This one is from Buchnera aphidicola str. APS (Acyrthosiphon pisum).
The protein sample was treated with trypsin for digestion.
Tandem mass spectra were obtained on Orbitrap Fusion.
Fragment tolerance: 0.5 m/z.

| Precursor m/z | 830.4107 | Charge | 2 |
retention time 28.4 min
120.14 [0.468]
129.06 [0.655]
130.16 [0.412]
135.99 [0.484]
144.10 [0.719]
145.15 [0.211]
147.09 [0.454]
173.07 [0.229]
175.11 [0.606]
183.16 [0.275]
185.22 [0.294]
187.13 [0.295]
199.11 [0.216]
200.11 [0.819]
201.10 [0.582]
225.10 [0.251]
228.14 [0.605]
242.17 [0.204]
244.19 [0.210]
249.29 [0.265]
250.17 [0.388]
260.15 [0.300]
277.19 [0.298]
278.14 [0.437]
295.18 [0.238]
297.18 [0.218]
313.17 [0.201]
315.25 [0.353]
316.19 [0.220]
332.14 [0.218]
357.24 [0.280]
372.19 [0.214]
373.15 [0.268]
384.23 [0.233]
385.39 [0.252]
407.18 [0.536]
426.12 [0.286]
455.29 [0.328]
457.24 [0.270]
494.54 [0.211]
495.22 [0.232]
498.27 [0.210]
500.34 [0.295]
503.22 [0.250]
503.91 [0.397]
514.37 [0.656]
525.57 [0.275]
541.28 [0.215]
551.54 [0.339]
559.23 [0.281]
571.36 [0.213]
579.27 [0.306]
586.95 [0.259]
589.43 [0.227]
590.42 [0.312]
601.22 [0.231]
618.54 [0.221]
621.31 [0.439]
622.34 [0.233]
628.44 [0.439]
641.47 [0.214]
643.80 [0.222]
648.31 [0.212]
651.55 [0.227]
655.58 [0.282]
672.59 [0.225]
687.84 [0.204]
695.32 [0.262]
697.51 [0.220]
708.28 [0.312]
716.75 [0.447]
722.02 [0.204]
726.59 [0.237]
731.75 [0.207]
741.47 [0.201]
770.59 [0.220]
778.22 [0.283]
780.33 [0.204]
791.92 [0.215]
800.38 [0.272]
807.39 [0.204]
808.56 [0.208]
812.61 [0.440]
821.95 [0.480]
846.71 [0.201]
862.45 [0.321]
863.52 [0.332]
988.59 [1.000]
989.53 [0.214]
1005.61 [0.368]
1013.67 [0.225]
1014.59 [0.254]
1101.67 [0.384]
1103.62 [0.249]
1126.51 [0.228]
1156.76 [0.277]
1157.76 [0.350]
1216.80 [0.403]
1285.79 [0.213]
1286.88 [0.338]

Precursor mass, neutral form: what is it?
The expression (m/z − 1.00728) × 2 evaluates to 1658.807 Da.

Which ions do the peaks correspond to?
175.11: y1, 200.11: a2, 228.14: b2, 297.18: b3-H2O, 315.25: b3, 514.37: y4, 541.28: b5-H2O, 551.54: y9^2+, 559.23: b5, 628.44: y5, 741.47: y6, 988.59: y8, 989.53: y8 isotope, 1014.59: b9-H2O, 1101.67: y9, 1216.80: y10

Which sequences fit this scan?
NLSEDIC[+57.0215]SLNPNKR (prob. 99%)

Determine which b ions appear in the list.
b2, b3 and b5.